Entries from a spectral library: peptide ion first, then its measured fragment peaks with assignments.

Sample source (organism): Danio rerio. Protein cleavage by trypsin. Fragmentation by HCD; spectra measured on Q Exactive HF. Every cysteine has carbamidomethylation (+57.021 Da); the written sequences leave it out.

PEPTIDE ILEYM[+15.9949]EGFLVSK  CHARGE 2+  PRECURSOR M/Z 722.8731
143.61|70
147.11|190 = y1
159.09|67
173.09|108
175.12|161
185.16|96
186.12|122
199.18|653 = a2
201.09|135
213.16|84
215.88|257
215.91|999
227.17|457 = b2
234.15|346 = y2
243.13|103
244.09|130
267.15|120
303.99|352
327.20|178
331.12|66
332.19|208
333.22|107 = y3
356.22|165 = b3
374.24|101
445.28|146
446.21|75
461.03|104
574.35|122
616.33|793
636.81|81
645.39|294
650.39|142 = y6
666.32|127 = b5
727.39|156
727.89|88
774.43|300
779.43|179 = y7
926.46|199 = y8
1005.48|273
1025.52|164
1089.53|340 = y9
1118.57|92
1154.56|161
1218.57|356 = y10
1231.65|220
Confidence in the match: 0.99

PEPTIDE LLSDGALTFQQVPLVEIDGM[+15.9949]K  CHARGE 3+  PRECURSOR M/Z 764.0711
147.11|47 = y1
175.12|48
183.15|175 = internal-PL-CO
199.18|289 = a2
200.14|61 = internal-QV-CO
211.14|176 = internal-PL
214.12|47
227.18|169 = b2
228.13|45 = internal-QV
229.12|42 = internal-VE
240.10|72
257.12|119 = internal-QQ
276.13|140 = internal-FQ
303.98|166
310.21|61 = internal-VPL
351.17|105 = y3
377.18|66 = internal-TFQ
387.17|43
404.19|44 = y7 2+
439.26|49 = internal-PLVE
444.21|46
450.75|60
466.20|78 = y4
490.26|44 = internal-LTFQ
505.24|50 = internal-TFQQ
509.27|376 = y9 2+
539.28|73 = b6-H2O
557.29|139 = b6
579.29|87 = y5
637.34|42
644.32|63 = y6-CH4SO
652.37|43 = b7-H2O
667.37|106 = internal-PLVEID
670.38|98 = b7
690.02|59
708.32|140 = y6
709.33|42
716.38|54
743.39|106
753.41|116 = b8-H2O
771.43|102 = b8
787.39|45
800.40|61
805.41|57
807.39|201 = y7
899.45|59
900.46|85
901.49|79
918.49|71 = b9
920.48|103 = y8
935.53|41
948.44|67
953.53|611 = y9-CH4SO
1017.53|999 = y9
1020.52|44
1039.52|47
1046.53|70
1047.52|81
1080.52|48
1116.60|72 = y10
1117.58|50
1156.58|61 = b11-H2O
1174.61|154 = b11
1273.67|58 = b12
Confidence in the match: 0.99